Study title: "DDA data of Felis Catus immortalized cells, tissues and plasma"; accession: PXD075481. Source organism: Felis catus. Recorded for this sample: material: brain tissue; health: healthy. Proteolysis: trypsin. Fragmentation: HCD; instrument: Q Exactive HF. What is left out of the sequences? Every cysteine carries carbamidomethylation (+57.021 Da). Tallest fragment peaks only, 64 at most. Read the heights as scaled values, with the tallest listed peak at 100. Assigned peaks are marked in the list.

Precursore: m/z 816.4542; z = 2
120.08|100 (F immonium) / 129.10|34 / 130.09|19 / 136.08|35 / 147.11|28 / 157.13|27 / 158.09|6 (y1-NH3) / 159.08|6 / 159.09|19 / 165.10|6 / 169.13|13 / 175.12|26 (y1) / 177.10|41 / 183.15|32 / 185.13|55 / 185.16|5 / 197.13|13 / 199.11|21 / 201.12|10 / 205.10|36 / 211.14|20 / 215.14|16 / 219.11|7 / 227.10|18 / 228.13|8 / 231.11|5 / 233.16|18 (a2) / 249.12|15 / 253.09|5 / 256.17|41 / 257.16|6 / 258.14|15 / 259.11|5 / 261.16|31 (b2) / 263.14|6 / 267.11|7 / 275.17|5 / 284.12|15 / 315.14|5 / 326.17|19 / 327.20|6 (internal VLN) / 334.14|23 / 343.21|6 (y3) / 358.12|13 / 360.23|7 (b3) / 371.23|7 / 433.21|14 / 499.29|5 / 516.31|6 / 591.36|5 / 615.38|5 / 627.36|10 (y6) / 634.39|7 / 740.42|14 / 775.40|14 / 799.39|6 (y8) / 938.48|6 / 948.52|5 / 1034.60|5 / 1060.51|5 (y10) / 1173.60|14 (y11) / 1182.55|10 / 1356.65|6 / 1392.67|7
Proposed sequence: FLVVLNFGDVGQPAR (good); LAALADQWQFLVQK with an M+1 precursor (speculative)
Molecular formula: C76H118N20O20; Monoisotopic mass: 1630.8831 Da; Precursor mass error: +6.6 ppm; Intensity explained: 23%; Bonds covered: 8 of 14; From protein: Glycosyl hydrolase family 13 catalytic domain-containing protein (SLC3A2, A0ABI8A966); Taxon: Felis catus; Stretches of unproven order: F1-L2, N6-F7, G8-D9, V10-Q12, P13-A14
Likely interfering peptide: GFEVVYMTEPIDEYCVQQLK (3+), giving y1 147.11, b2 205.10, b3 334.14, b4 433.21, y4 516.31, y5 615.38